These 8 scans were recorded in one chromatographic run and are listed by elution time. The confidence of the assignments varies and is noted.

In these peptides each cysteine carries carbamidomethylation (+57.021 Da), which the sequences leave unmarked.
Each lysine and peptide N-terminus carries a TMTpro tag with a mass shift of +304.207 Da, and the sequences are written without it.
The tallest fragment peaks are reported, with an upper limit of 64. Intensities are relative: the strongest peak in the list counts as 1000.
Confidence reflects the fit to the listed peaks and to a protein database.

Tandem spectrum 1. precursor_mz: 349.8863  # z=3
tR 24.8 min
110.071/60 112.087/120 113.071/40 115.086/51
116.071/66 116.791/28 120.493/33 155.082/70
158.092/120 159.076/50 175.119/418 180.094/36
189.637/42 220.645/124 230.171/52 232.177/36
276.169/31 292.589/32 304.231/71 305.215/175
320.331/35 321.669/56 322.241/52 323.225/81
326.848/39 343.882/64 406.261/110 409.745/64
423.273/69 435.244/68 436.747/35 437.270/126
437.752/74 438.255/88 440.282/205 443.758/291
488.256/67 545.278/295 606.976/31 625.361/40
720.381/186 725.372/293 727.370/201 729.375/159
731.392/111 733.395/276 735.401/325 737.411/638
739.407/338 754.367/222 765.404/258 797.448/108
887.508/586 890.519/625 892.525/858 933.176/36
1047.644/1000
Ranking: unknown
Observed mass: 1046.637 Da

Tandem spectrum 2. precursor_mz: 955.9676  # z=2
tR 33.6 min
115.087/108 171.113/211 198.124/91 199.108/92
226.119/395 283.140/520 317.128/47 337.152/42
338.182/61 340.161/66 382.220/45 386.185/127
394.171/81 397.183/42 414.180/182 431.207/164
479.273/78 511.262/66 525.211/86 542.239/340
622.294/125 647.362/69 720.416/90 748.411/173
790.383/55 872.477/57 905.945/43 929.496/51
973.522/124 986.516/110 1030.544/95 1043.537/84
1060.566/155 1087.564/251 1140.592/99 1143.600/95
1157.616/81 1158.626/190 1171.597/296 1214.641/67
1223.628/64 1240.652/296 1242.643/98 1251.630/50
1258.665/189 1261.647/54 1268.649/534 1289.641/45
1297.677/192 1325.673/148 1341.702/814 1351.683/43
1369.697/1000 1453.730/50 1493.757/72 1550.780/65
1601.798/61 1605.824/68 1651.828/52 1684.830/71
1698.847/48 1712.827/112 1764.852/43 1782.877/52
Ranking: none found
Observed mass: 1909.921 Da

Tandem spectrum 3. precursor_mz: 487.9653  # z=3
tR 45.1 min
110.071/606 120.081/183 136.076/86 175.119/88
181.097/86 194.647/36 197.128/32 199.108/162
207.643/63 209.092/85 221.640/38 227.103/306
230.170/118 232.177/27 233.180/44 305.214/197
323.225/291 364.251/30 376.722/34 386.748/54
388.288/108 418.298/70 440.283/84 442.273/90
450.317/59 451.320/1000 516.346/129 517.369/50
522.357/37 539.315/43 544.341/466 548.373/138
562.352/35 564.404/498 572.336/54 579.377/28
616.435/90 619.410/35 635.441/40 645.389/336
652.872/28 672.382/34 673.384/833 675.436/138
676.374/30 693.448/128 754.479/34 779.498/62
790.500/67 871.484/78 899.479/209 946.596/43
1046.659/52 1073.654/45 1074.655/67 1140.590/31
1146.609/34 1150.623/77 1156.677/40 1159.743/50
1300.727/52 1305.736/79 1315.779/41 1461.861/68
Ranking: unknown
Observed mass: 1460.874 Da

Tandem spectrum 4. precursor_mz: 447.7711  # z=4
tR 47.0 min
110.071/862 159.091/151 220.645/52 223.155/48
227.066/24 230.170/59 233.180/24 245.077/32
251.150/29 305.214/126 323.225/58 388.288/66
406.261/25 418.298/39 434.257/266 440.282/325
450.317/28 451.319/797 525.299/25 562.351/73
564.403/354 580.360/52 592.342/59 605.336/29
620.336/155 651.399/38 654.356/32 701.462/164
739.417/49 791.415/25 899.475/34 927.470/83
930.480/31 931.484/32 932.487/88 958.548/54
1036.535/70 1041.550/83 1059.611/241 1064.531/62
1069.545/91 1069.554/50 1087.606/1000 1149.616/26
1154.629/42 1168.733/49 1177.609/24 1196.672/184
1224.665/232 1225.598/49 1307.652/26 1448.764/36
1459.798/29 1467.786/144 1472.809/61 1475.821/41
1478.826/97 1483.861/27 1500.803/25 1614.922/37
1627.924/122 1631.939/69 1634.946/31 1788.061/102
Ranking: not identified
Observed mass: 1787.055 Da

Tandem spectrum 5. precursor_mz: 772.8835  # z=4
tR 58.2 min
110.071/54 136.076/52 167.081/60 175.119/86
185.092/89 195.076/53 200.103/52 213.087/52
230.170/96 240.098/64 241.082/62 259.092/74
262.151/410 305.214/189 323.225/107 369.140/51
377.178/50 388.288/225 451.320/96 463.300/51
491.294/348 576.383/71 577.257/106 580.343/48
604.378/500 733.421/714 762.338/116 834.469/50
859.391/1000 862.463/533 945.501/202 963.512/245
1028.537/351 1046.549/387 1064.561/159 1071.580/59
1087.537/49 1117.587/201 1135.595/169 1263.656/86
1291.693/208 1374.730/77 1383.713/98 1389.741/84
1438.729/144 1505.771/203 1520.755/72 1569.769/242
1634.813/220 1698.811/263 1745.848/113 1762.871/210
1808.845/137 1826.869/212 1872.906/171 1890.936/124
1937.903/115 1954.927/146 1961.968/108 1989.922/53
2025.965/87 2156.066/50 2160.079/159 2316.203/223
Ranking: unidentified
Observed mass: 3087.505 Da

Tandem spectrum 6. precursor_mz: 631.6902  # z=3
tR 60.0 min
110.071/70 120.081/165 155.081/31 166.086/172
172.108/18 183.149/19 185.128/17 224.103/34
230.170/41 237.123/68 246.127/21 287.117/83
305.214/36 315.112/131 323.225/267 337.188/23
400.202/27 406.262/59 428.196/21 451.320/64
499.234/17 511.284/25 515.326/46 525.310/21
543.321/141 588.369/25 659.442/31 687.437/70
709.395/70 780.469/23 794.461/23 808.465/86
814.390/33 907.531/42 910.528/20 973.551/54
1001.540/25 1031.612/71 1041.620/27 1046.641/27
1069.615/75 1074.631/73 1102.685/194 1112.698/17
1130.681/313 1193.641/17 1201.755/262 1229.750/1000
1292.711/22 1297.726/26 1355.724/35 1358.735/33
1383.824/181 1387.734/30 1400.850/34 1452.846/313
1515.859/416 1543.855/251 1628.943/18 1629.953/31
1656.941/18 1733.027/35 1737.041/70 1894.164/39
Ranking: no peptide assigned
Observed mass: 1892.049 Da

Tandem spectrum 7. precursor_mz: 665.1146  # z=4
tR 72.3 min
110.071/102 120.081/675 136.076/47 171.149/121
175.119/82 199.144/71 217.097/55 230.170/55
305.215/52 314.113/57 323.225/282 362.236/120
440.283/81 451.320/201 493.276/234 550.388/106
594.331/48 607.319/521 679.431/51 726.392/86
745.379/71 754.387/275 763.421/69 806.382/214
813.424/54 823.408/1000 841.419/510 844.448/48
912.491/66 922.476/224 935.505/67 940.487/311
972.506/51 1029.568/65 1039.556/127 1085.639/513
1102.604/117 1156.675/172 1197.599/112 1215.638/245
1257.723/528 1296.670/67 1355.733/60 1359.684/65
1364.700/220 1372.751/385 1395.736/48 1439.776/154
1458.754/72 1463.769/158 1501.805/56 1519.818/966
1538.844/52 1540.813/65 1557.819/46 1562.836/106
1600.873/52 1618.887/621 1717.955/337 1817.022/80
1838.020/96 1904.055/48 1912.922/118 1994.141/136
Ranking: unassigned
Observed mass: 2656.429 Da

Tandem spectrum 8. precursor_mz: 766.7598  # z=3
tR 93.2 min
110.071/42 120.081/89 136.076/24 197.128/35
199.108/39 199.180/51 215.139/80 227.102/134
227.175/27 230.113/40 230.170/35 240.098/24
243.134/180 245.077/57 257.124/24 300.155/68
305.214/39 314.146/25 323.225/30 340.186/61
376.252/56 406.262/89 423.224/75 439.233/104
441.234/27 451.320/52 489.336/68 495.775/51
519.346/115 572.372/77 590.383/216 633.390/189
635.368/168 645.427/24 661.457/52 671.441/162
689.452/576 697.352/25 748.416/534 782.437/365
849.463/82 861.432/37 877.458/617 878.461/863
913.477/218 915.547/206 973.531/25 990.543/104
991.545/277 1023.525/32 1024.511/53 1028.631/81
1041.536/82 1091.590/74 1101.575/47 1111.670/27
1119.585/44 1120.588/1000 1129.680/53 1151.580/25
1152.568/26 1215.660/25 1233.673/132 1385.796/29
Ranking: no peptide assigned
Observed mass: 2297.258 Da

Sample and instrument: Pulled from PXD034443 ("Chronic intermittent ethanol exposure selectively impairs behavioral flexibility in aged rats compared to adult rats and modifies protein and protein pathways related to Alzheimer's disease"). Origin (species): Rattus norvegicus. The sample: material: hippocampus; time: young adult (8 weeks old at start); tmt mix: ethanol gavage and water gavage rats; fraction: 19. The sample was digested using trypsin. The spectra were recorded on Q Exactive HF.